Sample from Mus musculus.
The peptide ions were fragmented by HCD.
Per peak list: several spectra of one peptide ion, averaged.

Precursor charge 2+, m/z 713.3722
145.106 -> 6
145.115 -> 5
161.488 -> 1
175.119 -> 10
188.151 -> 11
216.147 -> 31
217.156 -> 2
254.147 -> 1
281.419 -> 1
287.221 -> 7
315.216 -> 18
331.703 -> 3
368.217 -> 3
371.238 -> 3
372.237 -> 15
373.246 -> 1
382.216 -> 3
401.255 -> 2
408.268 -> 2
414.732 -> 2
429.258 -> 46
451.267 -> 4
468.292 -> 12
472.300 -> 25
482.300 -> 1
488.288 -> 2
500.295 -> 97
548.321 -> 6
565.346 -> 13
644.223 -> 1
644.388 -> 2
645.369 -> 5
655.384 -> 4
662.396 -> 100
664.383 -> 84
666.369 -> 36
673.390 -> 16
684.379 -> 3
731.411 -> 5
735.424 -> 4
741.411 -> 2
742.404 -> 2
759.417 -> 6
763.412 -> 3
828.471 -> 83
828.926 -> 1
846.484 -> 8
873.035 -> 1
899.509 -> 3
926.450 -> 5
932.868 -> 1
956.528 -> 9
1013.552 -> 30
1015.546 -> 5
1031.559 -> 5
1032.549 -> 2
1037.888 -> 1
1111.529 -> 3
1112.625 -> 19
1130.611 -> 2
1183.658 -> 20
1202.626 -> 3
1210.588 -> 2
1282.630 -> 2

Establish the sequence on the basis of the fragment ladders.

The uncharged mass of the precursor at m/z 713.3722 (2+) is 1424.730 Da.

With water plus a proton (19.018) as the starting point, the y ladder from the C-terminus reads:
y1 175.119: +156.101 = R
y3 371.238: +196.119 = a gap that fits P + V (order open)
y4 468.292: +97.054 = P
y5 565.346: +97.054 = P
y6 662.396: +97.050 = P
y ion 926.450: +264.054 = an unassigned stretch
y ion 1111.529: +185.079 = a gap that fits A + N, or G + Q (order open)
y ion 1210.588: +99.059 = V
Delta mass, final y ion to intact peptide (MH+): 215.15 = A with the terminal +144.10

Series: b; read from: N-terminus; start: a proton (1.007):
b1 216.147: +215.140 = A with the terminal +144.10
b2 315.216: +99.069 = V
b3 372.237: +57.021 = G
b4 429.258: +57.021 = G
b5 500.295: +71.037 = A

These steps get as far as [iTRAQ4plex]-AVGGA<264.054>PPP<196.119>R, leaving the gaps open.

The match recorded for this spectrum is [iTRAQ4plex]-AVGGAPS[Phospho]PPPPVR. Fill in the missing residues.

- PS[Phospho]: calculated 264.051, observed 264.054
- PV: calculated 196.121, observed 196.119
Its calculated mass is 1424.730 Da, and the precursor gives 1424.730.

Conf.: near certain, 99%
Interpreted peaks: {"145.11": "intact tag", "175.12": "y1", "188.15": "a1", "216.15": "b1", "287.22": "a2", "315.22": "b2", "331.70": "y6++", "371.24": "y3", "372.24": "b3", "373.25": "b3 iso1", "429.26": "b4", "451.27": "y4-NH3", "468.29": "y4", "472.30": "a5", "488.29": "int PPPPV", "500.30": "b5", "548.32": "y5-NH3", "565.35": "y5", "645.37": "y6-NH3", "662.40": "y6", "664.38": "prec-H3PO4++", "666.37": "b7-H3PO4", "828.47": "y8-H3PO4", "899.51": "y9-H3PO4", "926.45": "y8", "956.53": "y10-H3PO4", "1013.55": "y11-H3PO4", "1111.53": "y11", "1112.63": "y12-H3PO4", "1210.59": "y12"}